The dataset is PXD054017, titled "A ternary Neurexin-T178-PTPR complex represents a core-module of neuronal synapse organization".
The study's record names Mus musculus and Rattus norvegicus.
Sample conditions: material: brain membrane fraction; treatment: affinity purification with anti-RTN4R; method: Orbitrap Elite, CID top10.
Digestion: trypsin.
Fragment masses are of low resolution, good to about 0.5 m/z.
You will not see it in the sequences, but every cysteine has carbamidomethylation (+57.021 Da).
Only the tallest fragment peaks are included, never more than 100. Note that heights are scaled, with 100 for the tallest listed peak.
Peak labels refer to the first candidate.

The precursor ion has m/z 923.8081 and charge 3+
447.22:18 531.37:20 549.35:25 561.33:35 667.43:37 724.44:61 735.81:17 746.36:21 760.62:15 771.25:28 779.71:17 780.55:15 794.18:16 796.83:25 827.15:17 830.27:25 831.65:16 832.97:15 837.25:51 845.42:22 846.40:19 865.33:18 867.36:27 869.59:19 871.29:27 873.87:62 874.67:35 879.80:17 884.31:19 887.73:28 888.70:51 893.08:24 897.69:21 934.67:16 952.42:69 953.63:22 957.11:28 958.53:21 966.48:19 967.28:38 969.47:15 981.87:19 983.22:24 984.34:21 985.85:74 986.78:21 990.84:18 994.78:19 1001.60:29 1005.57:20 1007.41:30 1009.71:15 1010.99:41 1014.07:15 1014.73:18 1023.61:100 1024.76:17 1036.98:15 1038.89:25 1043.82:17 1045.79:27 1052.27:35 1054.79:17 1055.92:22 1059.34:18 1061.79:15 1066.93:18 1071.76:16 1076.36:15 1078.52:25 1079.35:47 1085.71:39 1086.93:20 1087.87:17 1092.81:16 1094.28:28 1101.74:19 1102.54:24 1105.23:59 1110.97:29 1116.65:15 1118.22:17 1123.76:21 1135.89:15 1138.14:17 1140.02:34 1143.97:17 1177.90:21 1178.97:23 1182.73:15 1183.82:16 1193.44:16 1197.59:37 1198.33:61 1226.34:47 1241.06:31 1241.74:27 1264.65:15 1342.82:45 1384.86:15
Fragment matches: no ion series assigned
Peptide matches: not identified